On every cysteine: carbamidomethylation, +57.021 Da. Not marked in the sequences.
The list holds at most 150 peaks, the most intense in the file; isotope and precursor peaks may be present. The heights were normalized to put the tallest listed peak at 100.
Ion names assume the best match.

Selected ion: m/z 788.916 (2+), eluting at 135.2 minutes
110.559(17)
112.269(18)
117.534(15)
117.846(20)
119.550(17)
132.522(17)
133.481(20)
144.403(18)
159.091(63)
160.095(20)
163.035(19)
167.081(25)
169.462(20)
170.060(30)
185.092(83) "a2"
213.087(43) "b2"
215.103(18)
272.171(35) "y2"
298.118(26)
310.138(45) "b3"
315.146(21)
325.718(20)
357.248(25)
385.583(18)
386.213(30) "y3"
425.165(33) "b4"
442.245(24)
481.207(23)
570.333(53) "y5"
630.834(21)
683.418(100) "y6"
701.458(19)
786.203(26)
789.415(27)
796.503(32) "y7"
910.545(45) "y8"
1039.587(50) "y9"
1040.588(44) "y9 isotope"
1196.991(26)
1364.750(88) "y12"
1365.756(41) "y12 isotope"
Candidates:
- DPPDIENILALNPR: near certain
Modifications: none | Formula: C69H113N19O23 | Theoretical neutral mass: 1575.8257 Da | Explained intensity: 54% | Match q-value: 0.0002 | Protein's organism: Sparus aurata | Precursor neutral mass: 1575.817 Da | Residues the ladder does not order: D1-P2, A10-L11, P13-R14

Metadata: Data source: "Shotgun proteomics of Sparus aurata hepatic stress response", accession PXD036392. The sample was prepared from Sparus aurata. Enzymatic digestion was performed using trypsin. The data come from Q Exactive.